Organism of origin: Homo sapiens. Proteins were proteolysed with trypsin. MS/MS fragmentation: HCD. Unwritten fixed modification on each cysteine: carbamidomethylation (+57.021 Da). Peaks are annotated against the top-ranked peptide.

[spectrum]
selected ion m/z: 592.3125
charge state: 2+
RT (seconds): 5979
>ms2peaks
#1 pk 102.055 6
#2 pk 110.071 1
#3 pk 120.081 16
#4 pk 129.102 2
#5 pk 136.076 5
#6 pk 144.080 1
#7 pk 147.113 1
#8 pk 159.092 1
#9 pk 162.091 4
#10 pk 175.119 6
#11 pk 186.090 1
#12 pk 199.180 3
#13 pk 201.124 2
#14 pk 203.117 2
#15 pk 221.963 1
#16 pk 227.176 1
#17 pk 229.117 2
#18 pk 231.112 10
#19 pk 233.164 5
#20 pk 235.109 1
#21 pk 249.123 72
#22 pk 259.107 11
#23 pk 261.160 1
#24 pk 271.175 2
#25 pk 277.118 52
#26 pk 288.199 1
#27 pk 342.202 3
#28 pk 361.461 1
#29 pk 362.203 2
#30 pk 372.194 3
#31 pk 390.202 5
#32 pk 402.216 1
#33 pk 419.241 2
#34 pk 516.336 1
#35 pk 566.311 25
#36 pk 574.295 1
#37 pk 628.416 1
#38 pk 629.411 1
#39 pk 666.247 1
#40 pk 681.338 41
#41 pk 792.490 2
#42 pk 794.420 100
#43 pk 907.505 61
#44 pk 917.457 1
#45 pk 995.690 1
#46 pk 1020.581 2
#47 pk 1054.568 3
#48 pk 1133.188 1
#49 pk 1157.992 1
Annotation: 175.119 = y1 +R, 288.199 = y2 +L, 419.241 = y3 +M, 566.311 = y4 +F, 681.338 = y5 +D, 794.420 = y6 +L, 907.505 = y7 +I, 1054.568 = y8 +F, 277.118 = b2 +[Acetyl]-SF, 390.202 = b3 +I, 271.175 = y2-NH3, 402.216 = y3-NH3, 259.107 = b2-H2O, 372.194 = b3-H2O, 102.055 = a1, 249.123 = a2, 362.203 = a3, 199.180 = internal-IL-CO, 201.124 = internal-LD-CO, 227.176 = internal-IL, 229.117 = internal-LD, 233.164 = internal-FI-CO, 261.160 = internal-FI, 342.202 = internal-ILD, 120.081 = F immonium
First choice: [Acetyl]-SFILDFMLR
Confidence: 0.75
Alternatives: [Acetyl]-SFLLDFMLR - 0.25
These differ only by I and L, which have the same mass.